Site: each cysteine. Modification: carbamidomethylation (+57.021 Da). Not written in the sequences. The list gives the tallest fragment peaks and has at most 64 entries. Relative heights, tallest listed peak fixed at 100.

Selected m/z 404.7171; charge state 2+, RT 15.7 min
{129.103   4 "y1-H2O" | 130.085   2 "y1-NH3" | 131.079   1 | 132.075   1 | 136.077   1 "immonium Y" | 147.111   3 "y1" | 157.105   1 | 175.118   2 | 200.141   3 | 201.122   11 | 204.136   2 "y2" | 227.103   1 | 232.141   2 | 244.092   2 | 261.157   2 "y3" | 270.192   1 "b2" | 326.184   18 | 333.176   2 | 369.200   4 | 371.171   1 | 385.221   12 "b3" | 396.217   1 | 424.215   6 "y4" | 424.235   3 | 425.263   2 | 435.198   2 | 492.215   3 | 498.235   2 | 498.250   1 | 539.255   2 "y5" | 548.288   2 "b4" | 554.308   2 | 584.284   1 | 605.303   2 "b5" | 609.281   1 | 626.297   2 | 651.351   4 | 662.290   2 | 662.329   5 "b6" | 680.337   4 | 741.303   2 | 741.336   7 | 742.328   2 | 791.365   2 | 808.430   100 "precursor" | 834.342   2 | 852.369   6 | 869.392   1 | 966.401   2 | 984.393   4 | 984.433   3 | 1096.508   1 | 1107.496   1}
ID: RLN(+0.98)YGGK [very strong, 99%]
Modifications: deamidation on N3
Formula: C35H57N11O11
Calculated mass: 807.4239 Da
Precursor error: -5.3 ppm
Backbone bonds with an ion: 5 of 6
Observed mass: 807.420 Da
Residues the ladder does not order: R1-L2

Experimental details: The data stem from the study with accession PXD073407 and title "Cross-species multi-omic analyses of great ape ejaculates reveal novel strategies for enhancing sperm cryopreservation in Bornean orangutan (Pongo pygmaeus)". The study's record names Pan troglodytes and Pongo pygmaeus. Sample details: material: seminal plasma. The digest was prepared with trypsin. Instrument = Orbitrap Fusion.